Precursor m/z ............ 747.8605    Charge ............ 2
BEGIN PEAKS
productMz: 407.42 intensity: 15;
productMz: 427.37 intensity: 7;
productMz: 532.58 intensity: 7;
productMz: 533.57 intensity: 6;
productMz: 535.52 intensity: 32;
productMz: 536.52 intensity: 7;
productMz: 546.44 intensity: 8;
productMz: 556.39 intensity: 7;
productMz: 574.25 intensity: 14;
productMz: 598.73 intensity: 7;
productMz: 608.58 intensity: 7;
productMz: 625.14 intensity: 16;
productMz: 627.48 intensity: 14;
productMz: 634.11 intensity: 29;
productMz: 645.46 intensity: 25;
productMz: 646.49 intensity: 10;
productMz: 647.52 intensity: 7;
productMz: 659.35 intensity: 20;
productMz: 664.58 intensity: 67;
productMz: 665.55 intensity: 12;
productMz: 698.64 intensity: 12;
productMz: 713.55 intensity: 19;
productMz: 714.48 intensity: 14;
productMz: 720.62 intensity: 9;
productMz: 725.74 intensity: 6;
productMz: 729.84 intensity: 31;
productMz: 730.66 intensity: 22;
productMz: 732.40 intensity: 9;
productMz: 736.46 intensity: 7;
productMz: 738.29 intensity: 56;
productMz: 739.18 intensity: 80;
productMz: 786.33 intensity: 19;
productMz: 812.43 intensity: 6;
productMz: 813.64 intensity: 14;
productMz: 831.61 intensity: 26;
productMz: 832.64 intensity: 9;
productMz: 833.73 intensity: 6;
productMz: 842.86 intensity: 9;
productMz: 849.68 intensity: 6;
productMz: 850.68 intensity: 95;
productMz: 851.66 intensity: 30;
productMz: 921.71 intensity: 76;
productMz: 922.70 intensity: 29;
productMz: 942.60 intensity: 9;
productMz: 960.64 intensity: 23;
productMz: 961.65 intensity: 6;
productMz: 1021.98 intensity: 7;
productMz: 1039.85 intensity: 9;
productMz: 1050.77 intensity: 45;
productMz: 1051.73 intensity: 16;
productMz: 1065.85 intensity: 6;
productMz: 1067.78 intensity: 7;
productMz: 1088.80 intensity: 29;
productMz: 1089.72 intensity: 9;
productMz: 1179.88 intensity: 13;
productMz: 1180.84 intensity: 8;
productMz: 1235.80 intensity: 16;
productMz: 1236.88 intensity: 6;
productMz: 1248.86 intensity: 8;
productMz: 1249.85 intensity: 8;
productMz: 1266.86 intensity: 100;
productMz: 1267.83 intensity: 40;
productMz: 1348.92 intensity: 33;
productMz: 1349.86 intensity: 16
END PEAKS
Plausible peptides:
1. VESEEAWEQFLK - 0.99
Modified residues: none
Chemical formula: C68H99N15O23
Calculated mass: 1493.7038 Da
Precursor mass error: +1.8 ppm
Explained intensity: 75%
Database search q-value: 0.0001
Measured neutral mass: 1493.706 Da
Residues whose order the peaks leave open: none
Assignments:
1266.86,y10
850.68,y6
739.18,parent-H2O^2
921.71,y7
664.58,y5
1050.77,y8
1267.83,y10 iso1
1348.92,b11
535.52,y4
851.66,y6 iso1
922.70,y7 iso1
1088.80,b9
634.11,y10^2
831.61,b7
645.46,b6
960.64,b8
1051.73,y8 iso1
625.14,y10-H2O^2
1235.80,b10
1349.86,b11 iso1
407.42,y3
627.48,b6-H2O
813.64,b7-H2O
1179.88,y9
698.64,y11^2
665.55,y5 iso1
646.49,b6 iso1
1089.72,b9 iso1
942.60,b8-H2O
546.44,a5
1180.84,y9 iso1
1248.86,y10-H2O
427.37,b4-H2O
556.39,b5-H2O
536.52,y4 iso1
961.65,b8 iso1
1236.88,b10 iso1

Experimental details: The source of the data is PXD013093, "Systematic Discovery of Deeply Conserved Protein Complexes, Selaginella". The origin of the sample is Selaginella moellendorffii. Co-fractionation mass spectrometry of a native protein extract from the spike moss Selaginella moellendorffii to discover conserved protein complexes. One extract from green tissue was separated by size exclusion chromatography and by a triple-column ion exchange series, and each fraction was analysed by LC-MS/MS. Recorded for this sample: run type: fraction series; material: green tissue; extract: native protein extract, size exclusion chromatography; fraction: SEC fraction 26. The digest was prepared with trypsin. The instrument was Orbitrap Fusion Lumos. Fragments were measured at unit resolution, so match them within 0.5 m/z.